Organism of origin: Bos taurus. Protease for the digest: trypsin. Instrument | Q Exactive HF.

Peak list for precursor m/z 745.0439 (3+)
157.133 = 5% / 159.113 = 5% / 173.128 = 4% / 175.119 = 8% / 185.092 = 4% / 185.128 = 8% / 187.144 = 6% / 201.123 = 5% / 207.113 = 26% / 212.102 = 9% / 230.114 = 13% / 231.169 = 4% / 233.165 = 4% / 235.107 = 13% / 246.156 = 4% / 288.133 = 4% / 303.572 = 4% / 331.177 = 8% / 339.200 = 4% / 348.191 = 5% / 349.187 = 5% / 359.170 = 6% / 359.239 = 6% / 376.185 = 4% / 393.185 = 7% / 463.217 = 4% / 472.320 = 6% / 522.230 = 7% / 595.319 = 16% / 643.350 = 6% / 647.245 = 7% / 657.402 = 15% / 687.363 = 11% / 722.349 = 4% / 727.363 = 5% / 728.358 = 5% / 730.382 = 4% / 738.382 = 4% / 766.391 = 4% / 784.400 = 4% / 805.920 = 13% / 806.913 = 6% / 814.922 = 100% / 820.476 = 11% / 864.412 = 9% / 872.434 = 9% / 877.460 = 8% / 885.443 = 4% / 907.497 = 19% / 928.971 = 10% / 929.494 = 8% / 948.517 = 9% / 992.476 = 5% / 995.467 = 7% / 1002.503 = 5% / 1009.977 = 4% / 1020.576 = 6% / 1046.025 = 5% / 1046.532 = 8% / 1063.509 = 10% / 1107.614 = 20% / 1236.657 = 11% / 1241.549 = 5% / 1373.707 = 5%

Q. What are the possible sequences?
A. {"AASFLDPGTHESLSYGQLLAR": 0.99}

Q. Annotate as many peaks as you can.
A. 157.133 -> internal LA-28 | 173.128 -> internal SL-28 | 175.119 -> y1 | 185.128 -> internal LA | 201.123 -> internal SL | 207.113 -> internal SF-28 | 212.102 -> b3-18 | 230.114 -> b3 | 235.107 -> internal SF | 246.156 -> y2 | 348.191 -> internal SFL | 359.170 -> b4-18 | 359.239 -> y3 | 376.185 -> internal FLD | 393.185 -> internal PGTH | 463.217 -> internal SFLD | 472.320 -> y4 | 522.230 -> internal PGTHE | 657.402 -> y6 | 687.363 -> y12(2+) | 766.391 -> y14(2+) | 805.920 -> y15-18(2+) | 814.922 -> y15(2+) | 820.476 -> y7 | 872.434 -> y16(2+) | 907.497 -> y8 | 928.971 -> y17(2+) | 1002.503 -> y18(2+) | 1020.576 -> y9 | 1046.025 -> y19(2+) | 1046.532 -> y19(2+) iso1 | 1107.614 -> y10 | 1236.657 -> y11 | 1373.707 -> y12

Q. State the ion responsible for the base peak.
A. The peak at m/z 814.922 belongs to y15(2+), i.e. the last 15 residues (PGTHESLSYGQLLAR), charge 2+.

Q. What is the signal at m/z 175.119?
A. That peak, m/z 175.119, is y1: the last residue (R), charge 1+.